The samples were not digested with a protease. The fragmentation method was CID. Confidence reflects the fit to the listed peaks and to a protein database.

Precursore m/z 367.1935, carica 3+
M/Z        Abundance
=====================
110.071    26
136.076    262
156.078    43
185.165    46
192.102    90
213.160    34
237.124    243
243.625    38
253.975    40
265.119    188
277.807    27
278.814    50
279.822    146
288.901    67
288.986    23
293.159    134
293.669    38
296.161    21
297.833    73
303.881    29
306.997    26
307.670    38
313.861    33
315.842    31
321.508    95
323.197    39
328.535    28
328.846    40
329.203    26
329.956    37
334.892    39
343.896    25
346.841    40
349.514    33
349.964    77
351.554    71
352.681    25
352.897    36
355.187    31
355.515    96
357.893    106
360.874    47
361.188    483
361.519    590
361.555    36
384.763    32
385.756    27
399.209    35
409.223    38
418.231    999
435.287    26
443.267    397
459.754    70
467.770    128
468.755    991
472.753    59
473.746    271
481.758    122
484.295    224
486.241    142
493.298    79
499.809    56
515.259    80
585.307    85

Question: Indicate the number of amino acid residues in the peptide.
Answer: Peptide length = 9 residues.

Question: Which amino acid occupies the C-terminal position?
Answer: H (histidine).

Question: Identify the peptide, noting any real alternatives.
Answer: YTLHVSSRH (99%)

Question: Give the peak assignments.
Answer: 156.078: y1, 399.209: y3, 486.241: y4, 243.625: y4²⁺, 585.307: y5, 293.159: y5²⁺, 418.231: y7²⁺, 468.755: y8²⁺, 265.119: b2, 515.259: b4, 307.670: b5²⁺, 472.753: b8²⁺, 352.681: y6-H2O²⁺, 409.223: y7-H2O²⁺, 459.754: y8-H2O²⁺, 237.124: a2, 361.188: p-H2O³⁺, 361.519: p-NH3³⁺, 110.071: Imm-H, 136.076: Imm-Y

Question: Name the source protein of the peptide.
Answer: Ceroid-lipofuscinosis neuronal protein 6 (CLN6, Q9NWW5), residues 303 to 311.

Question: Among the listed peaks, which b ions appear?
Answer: b2, b4, b5 and b8.

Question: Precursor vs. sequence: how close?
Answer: Against the calculated m/z of 367.1930, the error is +1.5 ppm.